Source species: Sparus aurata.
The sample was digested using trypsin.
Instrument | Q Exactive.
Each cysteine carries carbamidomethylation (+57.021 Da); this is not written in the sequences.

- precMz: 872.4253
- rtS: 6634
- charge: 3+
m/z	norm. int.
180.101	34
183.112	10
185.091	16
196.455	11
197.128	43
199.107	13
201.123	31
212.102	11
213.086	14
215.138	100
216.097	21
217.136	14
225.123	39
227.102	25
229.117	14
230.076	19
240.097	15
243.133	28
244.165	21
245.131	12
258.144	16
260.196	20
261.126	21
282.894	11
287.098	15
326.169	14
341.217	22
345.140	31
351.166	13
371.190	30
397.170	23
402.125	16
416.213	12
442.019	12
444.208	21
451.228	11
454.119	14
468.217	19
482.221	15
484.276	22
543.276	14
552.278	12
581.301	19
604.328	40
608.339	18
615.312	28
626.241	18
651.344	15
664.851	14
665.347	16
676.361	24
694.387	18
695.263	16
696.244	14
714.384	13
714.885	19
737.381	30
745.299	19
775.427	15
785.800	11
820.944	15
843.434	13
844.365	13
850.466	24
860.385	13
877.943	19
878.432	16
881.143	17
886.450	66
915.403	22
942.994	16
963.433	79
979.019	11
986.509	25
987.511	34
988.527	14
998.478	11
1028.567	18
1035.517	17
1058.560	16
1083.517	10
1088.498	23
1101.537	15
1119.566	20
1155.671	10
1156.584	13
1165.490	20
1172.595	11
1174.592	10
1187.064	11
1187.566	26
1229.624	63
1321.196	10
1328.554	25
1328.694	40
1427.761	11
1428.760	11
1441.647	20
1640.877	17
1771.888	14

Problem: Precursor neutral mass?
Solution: 2614.254 Da [(m/z − 1.00728) × 3].

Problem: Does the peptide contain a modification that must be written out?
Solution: No modification to report.

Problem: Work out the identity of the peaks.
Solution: a2 at 215.138, b2-H2O at 225.123, b2 at 243.133, y2 at 260.196, internal-GDN at 287.098, internal-SQE at 345.140, b4-H2O at 397.170, internal-GDND at 402.125, internal-SISQ at 416.213, internal-SQEV at 444.208, internal-AHIE at 451.228, y5 at 608.339, y11++ at 615.312, b6-H2O at 626.241, y12++ at 664.851, y12++ isotope at 665.347, y13++ at 714.384, y13++ isotope at 714.885, y6 at 737.381, b8 at 844.365, y7 at 850.466, y16-NH3++ at 877.943, y16++ at 886.450, y17++ at 942.994, y18++ at 986.509, y19-NH3++ at 1035.517, y9 at 1058.560, y10 at 1172.595, y22++ at 1187.064, y22++ isotope at 1187.566, y11 at 1229.624, y12 at 1328.694, y13 at 1427.761, y13 isotope at 1428.760, y16 at 1771.888

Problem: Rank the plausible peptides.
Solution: ELGDNDSISQEVVGNAHIENYALK, 99%

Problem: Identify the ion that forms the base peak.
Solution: The ion a2 accounts for m/z 215.138: the first 2 residues (EL), charge 1+, minus CO.

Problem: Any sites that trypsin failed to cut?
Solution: No, none.

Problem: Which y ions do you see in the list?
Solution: y2, y5, y6, y7, y9, y10, y11, y12, y13, y16, y17, y18 and y22.

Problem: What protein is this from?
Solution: Vesicle (multivesicular body) trafficking 1 (VTA1, A0A671TUZ1), residues 66 to 89.